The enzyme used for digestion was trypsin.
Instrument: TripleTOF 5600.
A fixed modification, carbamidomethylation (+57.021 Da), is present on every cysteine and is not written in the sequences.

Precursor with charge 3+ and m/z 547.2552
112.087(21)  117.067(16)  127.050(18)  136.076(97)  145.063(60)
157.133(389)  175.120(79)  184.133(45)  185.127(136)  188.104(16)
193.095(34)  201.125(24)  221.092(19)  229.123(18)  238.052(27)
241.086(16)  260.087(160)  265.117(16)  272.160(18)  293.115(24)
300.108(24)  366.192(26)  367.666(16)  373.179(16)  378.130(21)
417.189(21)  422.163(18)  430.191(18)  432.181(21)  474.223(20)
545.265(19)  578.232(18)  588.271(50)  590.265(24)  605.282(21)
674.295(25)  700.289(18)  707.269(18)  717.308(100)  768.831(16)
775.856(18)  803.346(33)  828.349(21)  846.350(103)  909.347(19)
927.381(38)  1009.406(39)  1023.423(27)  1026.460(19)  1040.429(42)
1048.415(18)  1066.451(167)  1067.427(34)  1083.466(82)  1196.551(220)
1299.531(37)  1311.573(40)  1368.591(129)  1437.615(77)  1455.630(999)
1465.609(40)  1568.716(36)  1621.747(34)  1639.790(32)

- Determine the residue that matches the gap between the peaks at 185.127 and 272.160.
  The residue mass of serine (S) is 87.032, which matches the gap of 87.033.

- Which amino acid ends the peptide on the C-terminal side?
  Arginine, written R.

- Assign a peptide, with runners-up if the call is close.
  ALSGDLGYEENCRR
ID confidence: secure, 99%
Close rivals: none

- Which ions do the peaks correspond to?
  y1 +R (175.120); y4 +NCR (605.282); y5^2 +E (367.666); y7 +YE (1026.460); y8 +G (1083.466); y9 +L (1196.551); y10 +D (1311.573); y11 +G (1368.591); y12 +S (1455.630); y13 +L (1568.716); b2 +AL (185.127); b3 +S (272.160); b13 (1465.609); y3-NH3 (474.223); y4-NH3 (588.271); y5-NH3 (717.308); y6-NH3 (846.350); y7-NH3 (1009.406); y8-NH3 (1066.451); y9-NH3^2 (590.265); y12-H2O (1437.615); y13-H2O^2 (775.856); a2 (157.133); int(GY-CO) (193.095); int(LS) (201.125); int(GY) (221.092); int(SGD) (260.087); int(YE-CO) (265.117); int(YE) (293.115); imm. R-NH3 (112.087); imm. Y (136.076)

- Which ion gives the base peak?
  The identity of the m/z 1455.630 peak is y12: the last 12 residues (SGDLGYEENCRR), charge 1+.

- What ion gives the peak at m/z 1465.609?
  The ion b13 accounts for m/z 1465.609: the first 13 residues (ALSGDLGYEENCR), charge 1+.

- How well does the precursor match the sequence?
  With a calculated m/z of 547.2546, the error comes to +1.1 ppm.